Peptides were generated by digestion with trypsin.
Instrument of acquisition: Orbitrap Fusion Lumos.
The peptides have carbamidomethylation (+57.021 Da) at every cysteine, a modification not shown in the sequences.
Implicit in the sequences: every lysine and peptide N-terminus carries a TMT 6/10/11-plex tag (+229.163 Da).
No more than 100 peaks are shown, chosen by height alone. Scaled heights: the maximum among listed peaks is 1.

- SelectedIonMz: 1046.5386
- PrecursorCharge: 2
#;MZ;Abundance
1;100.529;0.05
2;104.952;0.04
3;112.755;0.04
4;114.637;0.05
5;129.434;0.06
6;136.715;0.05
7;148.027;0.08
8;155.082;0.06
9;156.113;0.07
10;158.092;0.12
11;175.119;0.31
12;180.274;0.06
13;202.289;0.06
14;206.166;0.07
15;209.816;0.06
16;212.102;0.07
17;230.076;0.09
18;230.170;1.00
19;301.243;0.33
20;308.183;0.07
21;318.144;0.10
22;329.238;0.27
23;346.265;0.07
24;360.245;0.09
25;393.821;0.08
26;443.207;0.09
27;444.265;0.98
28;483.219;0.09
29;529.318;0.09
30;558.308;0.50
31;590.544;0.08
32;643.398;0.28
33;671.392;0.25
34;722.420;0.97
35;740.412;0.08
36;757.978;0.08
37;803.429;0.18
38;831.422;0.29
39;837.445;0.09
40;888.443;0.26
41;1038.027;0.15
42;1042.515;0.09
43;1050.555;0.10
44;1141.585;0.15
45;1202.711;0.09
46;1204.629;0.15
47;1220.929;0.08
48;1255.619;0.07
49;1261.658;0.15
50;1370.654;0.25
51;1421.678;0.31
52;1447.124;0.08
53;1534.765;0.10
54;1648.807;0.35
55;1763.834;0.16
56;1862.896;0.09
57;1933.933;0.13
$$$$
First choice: VDNLCGPGVNN(+0.98)VSFTLR [confident]
Formula: C87[13C]4H147N24[15N]O29S; Share of listed intensity explained: 80%; Bond coverage: 11 of 16; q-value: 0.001; Observed mass: 2091.063 Da; Order not shown by the fragments: P7-G8, V12-L16
Fragment matches:
| m/z | ion |
|---|---|
| 155.08 | int. GP |
| 158.09 | y1-NH3 |
| 175.12 | y1 |
| 212.10 | int. GPG |
| 230.08 | int. DN |
| 230.17 | intact tag |
| 301.24 | a1 |
| 329.24 | b1 |
| 444.27 | b2 |
| 483.22 | int. PGVNN(+0.98) |
| 558.31 | b3 |
| 643.40 | a4 |
| 671.39 | b4 |
| 722.42 | y6 |
| 803.43 | a5 |
| 831.42 | b5 |
| 837.45 | y7 |
| 888.44 | b6 |
| 1038.03 | p-NH3 2+ |
| 1042.52 | b8 |
| 1050.56 | y9 |
| 1141.59 | b9 |
| 1204.63 | y11 |
| 1255.62 | b10 |
| 1261.66 | y12 |
| 1370.65 | b11 |
| 1421.68 | y13 |
| 1534.77 | y14 |
| 1648.81 | y15 |
| 1763.83 | y16 |